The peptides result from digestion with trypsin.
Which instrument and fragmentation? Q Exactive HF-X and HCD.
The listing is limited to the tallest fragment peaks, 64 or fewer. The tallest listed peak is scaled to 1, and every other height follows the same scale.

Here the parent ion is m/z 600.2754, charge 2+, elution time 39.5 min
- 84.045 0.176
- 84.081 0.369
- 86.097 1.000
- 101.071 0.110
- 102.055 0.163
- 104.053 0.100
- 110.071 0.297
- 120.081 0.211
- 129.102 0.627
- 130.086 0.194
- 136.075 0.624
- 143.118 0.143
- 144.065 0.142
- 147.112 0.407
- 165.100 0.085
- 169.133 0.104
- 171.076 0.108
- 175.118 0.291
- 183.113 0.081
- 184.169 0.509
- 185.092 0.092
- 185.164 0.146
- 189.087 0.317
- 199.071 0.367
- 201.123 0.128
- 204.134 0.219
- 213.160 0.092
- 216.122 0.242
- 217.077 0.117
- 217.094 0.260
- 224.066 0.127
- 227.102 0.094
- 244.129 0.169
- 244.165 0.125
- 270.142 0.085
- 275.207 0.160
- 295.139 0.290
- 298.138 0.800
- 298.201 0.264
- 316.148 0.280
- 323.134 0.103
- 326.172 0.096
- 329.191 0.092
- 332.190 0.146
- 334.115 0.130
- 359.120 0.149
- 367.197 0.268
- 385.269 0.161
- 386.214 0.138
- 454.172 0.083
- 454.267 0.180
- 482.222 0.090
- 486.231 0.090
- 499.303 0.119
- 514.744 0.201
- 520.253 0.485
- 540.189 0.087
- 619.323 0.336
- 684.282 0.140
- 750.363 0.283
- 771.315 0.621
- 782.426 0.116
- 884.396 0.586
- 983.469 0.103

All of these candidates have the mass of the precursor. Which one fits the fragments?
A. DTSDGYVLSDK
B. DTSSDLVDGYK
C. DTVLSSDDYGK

Answer C: DTVLSSDDYGK. Count of matched b and y ions: 2 for A, 4 for B and 9 for C.

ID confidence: 0.99
Ions assigned:
y_1: 147.112
y_2: 204.134
y_3: 367.197
y_4: 482.222
y_6: 684.282
y_7: 771.315
y_8: 884.396
y_9: 983.469
b_3: 316.148
y_1-H2O: 129.102
y_1-NH3: 130.086
b_2-H2O: 199.071
b_3-H2O: 298.138
a_2: 189.087
int(TV-H2O): 183.113
int(VL-CO): 185.164
int(TV): 201.123
int(VL): 213.160
immonium K-NH3: 84.081
immonium L/I: 86.097
immonium Y: 136.075